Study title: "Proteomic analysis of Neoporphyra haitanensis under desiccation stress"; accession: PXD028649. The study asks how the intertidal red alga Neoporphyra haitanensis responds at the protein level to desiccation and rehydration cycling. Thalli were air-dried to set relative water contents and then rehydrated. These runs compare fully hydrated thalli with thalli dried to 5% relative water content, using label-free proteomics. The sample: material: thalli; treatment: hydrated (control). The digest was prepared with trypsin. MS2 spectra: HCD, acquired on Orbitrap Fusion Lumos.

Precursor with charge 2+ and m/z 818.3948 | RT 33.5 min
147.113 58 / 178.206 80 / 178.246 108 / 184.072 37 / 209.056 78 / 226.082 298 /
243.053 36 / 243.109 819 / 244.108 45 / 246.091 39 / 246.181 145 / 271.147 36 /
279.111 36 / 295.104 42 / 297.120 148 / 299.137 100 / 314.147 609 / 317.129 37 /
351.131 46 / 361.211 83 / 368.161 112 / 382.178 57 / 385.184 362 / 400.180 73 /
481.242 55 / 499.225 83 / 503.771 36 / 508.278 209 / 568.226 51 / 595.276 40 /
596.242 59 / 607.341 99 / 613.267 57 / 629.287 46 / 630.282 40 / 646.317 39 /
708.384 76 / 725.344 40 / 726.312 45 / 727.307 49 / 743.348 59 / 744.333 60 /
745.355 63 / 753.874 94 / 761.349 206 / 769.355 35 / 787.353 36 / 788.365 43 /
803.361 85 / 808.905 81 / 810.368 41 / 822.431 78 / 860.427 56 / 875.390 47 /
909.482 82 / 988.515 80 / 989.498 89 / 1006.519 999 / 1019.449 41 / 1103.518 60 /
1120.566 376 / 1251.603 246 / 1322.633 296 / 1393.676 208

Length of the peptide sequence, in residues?
Its length is 15 residues.

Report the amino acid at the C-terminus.
Lysine (K).

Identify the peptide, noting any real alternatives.
NQAAMNPSNTVFDVK, 0.99

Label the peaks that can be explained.
147.113 -> y1; 226.082 -> b2-NH3; 243.109 -> b2; 246.091 -> int(MN); 246.181 -> y2; 297.120 -> b3-NH3; 299.137 -> int(NPS); 314.147 -> b3; 317.129 -> int(AMN); 361.211 -> y3; 368.161 -> b4-NH3; 385.184 -> b4; 400.180 -> int(PSNT); 503.771 -> y9++; 508.278 -> y4; 607.341 -> y5; 646.317 -> int(PSNTVF); 708.384 -> y6; 727.307 -> b7; 822.431 -> y7; 909.482 -> y8; 988.515 -> y9-H2O; 989.498 -> y9-NH3; 1006.519 -> y9; 1103.518 -> y10-NH3; 1120.566 -> y10; 1251.603 -> y11; 1322.633 -> y12; 1393.676 -> y13

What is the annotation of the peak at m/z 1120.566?
For m/z 1120.566, the assignment is y10: the last 10 residues (NPSNTVFDVK), charge 1+.

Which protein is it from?
Endoplasmic reticulum-localizing HSP70 protein (NyBiP1, A0AA86J4Q4, Pyropia yezoensis), residues 106 to 120; the same sequence is also encoded elsewhere (other genes: 1).

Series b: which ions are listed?
b2, b3, b4 and b7.